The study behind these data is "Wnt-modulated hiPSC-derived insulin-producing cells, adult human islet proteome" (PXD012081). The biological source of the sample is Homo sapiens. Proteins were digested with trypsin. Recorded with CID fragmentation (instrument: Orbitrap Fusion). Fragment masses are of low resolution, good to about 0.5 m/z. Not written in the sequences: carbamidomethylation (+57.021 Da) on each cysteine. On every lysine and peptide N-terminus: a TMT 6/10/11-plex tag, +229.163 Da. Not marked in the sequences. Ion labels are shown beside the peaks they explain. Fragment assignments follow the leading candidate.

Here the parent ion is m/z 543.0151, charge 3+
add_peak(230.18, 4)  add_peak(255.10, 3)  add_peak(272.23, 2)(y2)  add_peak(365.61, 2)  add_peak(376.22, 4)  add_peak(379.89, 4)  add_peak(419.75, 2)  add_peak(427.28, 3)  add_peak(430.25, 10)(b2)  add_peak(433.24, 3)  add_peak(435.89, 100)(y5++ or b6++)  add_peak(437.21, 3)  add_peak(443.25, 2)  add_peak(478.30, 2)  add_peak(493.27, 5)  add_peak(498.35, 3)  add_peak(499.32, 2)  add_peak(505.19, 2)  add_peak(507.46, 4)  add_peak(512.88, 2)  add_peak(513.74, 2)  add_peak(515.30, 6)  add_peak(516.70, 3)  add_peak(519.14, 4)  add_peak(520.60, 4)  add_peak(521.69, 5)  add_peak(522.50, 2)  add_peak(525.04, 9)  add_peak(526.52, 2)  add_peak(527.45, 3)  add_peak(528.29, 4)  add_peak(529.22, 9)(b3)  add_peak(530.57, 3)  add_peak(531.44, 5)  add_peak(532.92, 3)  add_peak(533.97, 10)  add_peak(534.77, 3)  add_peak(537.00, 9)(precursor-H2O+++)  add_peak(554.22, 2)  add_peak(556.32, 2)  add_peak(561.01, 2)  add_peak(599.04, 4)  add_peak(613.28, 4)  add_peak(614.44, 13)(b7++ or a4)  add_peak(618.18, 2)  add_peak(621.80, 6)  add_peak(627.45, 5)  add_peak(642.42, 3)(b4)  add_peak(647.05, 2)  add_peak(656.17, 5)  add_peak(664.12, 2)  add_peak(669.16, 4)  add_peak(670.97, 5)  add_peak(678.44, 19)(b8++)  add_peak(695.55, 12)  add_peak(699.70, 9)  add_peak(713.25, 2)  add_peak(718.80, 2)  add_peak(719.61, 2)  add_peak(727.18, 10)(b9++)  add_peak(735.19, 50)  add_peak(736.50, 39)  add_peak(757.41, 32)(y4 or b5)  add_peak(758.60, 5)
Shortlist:
* SLVLDLKQPR	confident, 99%
Modifications: only the fixed ones
Molecular formula: C68[13C]8H133N17[15N]2O19
Error: +0.0 ppm
Explained intensity: 42%
Source protein: Alpha-methylacyl-CoA racemase (AMACR, Q9UHK6)
Organism: Homo sapiens
Precursor neutral mass: 1626.023 Da
Order not shown by the fragments: S1-L2, D5-Q8